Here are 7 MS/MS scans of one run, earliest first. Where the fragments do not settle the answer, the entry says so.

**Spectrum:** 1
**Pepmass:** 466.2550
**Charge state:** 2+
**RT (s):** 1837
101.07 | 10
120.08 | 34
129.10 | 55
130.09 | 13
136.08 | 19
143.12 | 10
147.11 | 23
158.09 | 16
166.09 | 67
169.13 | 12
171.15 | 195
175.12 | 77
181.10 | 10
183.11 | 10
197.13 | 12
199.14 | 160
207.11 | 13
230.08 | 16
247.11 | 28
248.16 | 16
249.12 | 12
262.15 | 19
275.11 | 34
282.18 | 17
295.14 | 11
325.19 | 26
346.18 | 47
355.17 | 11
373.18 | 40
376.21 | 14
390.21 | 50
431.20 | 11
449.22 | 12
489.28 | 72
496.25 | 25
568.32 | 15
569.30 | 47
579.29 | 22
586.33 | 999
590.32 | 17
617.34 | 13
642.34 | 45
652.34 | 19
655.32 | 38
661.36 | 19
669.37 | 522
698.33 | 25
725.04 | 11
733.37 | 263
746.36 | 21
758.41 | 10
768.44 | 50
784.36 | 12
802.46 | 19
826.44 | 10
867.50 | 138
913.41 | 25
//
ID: VVM[Oxidation]PVQSR, probability 99%
Fragment annotation: {"586.33": "y_5", "669.37": "y_6-64", "733.37": "y_6", "171.15": "a_2", "199.14": "b_2", "175.12": "y_1", "489.28": "y_4", "390.21": "y_3", "768.44": "y_7-64", "346.18": "b_3", "569.30": "y_5-17", "373.18": "y_3-17", "247.11": "int VM[Oxidation]", "325.19": "int PVQ", "262.15": "y_2", "282.18": "b_3-64", "158.09": "y_1-17", "568.32": "y_5-18", "197.13": "int PV", "169.13": "int PV-28", "101.07": "immonium Q"}

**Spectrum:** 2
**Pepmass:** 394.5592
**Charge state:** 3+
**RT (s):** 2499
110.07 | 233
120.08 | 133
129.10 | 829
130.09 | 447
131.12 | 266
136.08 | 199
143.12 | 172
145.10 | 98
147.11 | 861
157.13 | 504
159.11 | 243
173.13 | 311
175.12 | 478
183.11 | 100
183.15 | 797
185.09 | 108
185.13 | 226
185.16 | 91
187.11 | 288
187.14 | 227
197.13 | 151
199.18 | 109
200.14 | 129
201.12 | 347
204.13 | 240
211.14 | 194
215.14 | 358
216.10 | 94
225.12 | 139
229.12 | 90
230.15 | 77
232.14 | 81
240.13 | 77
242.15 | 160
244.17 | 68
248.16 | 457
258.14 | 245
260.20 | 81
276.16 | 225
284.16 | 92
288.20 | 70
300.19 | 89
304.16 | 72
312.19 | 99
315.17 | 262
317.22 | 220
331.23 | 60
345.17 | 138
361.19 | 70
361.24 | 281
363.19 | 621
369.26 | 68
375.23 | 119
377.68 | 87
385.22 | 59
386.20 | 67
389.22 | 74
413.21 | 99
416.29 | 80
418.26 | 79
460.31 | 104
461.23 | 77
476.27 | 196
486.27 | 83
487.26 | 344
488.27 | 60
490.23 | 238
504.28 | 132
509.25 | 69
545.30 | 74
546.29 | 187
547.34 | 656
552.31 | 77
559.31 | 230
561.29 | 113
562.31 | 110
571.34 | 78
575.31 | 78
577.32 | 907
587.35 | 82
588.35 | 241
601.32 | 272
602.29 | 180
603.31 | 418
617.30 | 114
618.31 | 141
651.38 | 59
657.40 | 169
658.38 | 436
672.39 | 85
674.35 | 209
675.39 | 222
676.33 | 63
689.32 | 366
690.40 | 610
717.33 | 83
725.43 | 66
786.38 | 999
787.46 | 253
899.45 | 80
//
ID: LNAGTTAHVGLK, probability 90%
Fragment annotation: {"147.11": "y_1", "129.10": "y_1-18", "130.09": "y_1-17", "159.11": "y_3^2", "317.22": "y_3", "200.14": "a_2", "300.19": "y_3-17", "260.20": "y_2", "416.29": "y_4", "725.43": "y_7"}

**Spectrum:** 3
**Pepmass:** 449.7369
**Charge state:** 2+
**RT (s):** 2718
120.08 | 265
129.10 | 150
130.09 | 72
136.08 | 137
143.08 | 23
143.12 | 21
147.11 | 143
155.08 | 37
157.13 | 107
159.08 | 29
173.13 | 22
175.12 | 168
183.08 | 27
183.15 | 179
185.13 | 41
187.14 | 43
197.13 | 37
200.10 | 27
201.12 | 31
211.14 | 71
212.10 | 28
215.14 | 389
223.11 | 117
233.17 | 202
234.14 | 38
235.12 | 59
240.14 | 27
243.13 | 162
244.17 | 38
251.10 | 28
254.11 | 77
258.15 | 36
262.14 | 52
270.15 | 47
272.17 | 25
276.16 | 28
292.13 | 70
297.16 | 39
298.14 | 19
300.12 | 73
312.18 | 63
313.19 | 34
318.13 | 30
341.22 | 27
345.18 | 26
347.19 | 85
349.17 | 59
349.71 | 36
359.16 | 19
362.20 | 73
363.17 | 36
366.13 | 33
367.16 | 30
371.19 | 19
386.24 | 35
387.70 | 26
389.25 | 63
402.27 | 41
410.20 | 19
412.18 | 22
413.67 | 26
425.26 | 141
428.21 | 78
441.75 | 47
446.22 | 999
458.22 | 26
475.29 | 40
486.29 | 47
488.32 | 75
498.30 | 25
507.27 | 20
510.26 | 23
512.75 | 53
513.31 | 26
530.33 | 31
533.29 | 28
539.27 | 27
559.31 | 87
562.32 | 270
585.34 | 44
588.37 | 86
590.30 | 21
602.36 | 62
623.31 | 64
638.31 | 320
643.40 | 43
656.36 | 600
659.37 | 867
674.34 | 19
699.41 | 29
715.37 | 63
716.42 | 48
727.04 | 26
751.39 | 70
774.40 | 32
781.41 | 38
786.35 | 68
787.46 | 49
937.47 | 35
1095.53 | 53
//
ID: KEFFAEK, probability 55%
Fragment annotation: {"120.08": "immonium F", "129.10": "y_1-18", "147.11": "y_1", "347.19": "y_3", "130.09": "y_1-17", "623.31": "b_5", "258.15": "b_2", "276.16": "y_2", "240.14": "b_2-18"}

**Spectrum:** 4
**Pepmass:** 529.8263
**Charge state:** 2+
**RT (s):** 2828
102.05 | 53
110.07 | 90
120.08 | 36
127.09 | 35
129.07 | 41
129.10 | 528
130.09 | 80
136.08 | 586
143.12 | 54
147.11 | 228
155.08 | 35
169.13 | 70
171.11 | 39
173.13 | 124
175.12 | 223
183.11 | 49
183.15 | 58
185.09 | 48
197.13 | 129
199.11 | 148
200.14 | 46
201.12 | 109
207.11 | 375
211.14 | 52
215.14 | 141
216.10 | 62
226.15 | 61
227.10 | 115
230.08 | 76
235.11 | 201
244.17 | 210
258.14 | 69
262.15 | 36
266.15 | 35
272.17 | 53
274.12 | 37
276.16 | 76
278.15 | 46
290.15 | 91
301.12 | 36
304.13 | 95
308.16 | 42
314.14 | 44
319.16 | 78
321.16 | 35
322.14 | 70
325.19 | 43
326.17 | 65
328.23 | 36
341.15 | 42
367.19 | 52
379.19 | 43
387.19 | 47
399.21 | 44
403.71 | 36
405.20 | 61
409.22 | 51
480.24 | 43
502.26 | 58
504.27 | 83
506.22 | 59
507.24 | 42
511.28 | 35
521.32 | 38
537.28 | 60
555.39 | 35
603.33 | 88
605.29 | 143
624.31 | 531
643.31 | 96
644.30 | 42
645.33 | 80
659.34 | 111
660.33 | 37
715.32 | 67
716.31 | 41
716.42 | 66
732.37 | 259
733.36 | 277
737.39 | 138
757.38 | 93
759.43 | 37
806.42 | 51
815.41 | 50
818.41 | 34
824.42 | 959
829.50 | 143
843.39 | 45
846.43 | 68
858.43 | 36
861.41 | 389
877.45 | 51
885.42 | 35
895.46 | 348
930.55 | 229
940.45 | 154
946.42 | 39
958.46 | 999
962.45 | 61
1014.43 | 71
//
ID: KTLLVVEEK, probability 90%
Fragment annotation: {"129.10": "y_1-18", "930.55": "y_8", "147.11": "y_1", "829.50": "y_7", "603.33": "y_5", "504.27": "y_4", "130.09": "y_1-17", "276.16": "y_2", "258.14": "y_2-18", "716.42": "y_6", "405.20": "y_3", "102.05": "immonium E", "387.19": "y_3-18", "555.39": "b_5"}

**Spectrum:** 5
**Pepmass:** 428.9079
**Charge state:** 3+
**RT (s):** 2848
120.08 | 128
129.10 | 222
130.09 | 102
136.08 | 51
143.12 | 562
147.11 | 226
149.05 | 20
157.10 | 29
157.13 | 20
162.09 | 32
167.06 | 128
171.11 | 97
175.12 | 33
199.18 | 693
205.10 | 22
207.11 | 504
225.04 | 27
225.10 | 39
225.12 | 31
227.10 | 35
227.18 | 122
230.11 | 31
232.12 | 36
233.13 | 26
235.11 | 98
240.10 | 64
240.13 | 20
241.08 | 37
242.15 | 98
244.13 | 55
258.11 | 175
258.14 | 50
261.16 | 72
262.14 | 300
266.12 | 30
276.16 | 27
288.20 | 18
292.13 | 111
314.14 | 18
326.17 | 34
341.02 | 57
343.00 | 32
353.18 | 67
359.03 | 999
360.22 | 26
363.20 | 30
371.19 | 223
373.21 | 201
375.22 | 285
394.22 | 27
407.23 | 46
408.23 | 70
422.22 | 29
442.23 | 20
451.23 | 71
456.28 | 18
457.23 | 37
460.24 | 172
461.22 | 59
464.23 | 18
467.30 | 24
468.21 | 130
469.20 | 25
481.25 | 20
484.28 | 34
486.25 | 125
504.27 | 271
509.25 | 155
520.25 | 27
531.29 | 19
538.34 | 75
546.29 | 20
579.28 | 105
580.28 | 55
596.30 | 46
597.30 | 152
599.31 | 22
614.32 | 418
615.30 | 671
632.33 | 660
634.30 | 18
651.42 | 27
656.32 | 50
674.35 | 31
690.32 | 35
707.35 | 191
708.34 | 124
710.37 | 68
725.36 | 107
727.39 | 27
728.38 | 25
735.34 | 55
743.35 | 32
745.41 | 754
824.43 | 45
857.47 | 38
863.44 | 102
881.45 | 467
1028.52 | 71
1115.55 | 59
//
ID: KPQLALNC[Carbamidomethyl]VGGK, probability 90%
Fragment annotation: {"504.27": "b_9-17^2", "147.11": "y_1", "129.10": "y_1-18", "130.09": "y_1-17", "538.34": "b_5", "261.16": "y_3", "244.13": "y_3-17", "520.25": "y_5", "651.42": "b_6", "360.22": "y_4", "467.30": "b_4", "634.30": "y_6"}
Probable co-eluting peptide: GISFGVQHSPEK (3+, m/z 429.22): b_2 171.11, b_3 258.14, y_2 276.16, y_3 373.21, y_4 460.24, y_5 597.30, y_6 725.36, y_7 824.43, y_8 881.45, y_9 1028.52, y_10 1115.55

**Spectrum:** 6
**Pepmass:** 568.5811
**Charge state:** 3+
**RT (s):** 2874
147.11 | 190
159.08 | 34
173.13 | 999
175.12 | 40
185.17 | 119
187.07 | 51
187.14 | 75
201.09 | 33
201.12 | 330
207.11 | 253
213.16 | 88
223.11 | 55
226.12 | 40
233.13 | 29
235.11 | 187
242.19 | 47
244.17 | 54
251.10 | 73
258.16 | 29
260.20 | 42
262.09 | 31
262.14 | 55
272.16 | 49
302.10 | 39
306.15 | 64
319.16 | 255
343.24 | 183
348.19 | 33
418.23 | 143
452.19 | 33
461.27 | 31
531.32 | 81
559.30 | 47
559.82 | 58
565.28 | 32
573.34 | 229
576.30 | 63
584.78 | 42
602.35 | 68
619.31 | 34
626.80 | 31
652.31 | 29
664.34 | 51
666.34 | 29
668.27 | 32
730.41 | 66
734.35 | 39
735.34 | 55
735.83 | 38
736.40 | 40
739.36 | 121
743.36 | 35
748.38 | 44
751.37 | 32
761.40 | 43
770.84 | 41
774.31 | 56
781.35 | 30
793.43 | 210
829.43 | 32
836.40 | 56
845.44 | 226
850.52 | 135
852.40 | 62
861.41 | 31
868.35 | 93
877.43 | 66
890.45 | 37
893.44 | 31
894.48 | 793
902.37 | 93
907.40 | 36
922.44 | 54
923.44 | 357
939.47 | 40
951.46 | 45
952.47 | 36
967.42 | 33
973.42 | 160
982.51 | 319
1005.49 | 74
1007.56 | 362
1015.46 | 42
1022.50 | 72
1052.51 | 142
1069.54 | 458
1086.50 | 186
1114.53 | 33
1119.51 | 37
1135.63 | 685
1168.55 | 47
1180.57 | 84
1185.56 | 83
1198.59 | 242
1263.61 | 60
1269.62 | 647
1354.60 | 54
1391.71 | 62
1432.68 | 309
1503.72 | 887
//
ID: YADADYDEDKEEIK, probability 90%
Fragment annotation: {"207.11": "a_2", "147.11": "y_1", "235.11": "b_2", "1005.49": "y_8", "1354.60": "y_11", "242.19": "y_2-18", "1168.55": "y_9", "761.40": "y_6", "584.78": "y_9^2", "260.20": "y_2", "770.84": "y_13^2", "890.45": "y_7"}
Probable co-eluting peptide: TVAYAESHDQALVGDK (3+, m/z 568.61): b_2 201.12, y_2 262.14, b_3 272.16, y_3 319.16, y_4 418.23, y_5 531.32, y_6 602.35, y_7 730.41, y_8 845.44, y_10 1069.54, y_12 1269.62, y_13 1432.68, y_14 1503.72

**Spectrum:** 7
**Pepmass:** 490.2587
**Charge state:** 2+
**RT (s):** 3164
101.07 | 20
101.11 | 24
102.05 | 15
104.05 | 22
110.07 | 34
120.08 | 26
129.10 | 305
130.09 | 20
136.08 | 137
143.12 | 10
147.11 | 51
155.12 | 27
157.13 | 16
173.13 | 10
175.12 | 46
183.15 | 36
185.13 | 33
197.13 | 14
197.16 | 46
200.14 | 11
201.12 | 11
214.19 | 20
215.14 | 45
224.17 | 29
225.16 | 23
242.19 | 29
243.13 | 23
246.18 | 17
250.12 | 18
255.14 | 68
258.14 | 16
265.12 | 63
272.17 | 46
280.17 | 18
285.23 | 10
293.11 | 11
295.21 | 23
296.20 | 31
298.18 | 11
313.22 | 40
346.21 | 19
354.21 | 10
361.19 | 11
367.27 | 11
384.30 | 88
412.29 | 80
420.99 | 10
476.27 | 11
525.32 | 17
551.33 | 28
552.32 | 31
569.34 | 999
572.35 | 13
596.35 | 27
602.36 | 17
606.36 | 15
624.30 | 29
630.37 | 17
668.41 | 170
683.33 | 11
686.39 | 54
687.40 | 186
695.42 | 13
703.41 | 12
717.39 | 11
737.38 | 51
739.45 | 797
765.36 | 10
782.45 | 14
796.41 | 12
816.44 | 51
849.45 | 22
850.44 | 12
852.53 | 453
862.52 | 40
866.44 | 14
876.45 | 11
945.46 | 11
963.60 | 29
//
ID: LEIADQYK, probability 90%
Fragment annotation: {"129.10": "y_1-18", "136.08": "immonium Y", "737.38": "y_6", "147.11": "y_1", "215.14": "a_2", "624.30": "y_5", "101.11": "immonium K", "243.13": "b_2", "130.09": "y_1-17", "102.05": "immonium E", "866.44": "y_7"}
Probable co-eluting peptide: KLAVPTVPR (2+, m/z 490.82): y_1 175.12, b_2 242.19, y_2 272.17, b_3 313.22, b_4 412.29, y_5 569.34, y_6 668.41, y_7 739.45, y_8 852.53

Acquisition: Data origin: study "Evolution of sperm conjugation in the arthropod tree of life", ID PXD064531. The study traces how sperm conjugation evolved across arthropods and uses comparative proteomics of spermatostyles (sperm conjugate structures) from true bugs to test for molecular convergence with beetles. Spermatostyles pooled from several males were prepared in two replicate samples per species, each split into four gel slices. Recorded for this sample: organism: Cuerna striata; material: spermatostyles (pooled from several males); extract: SDS-PAGE gel slice, in-gel tryptic digest; fraction: gel slice 2. Proteins were digested with trypsin. Spectra from Orbitrap Fusion Lumos.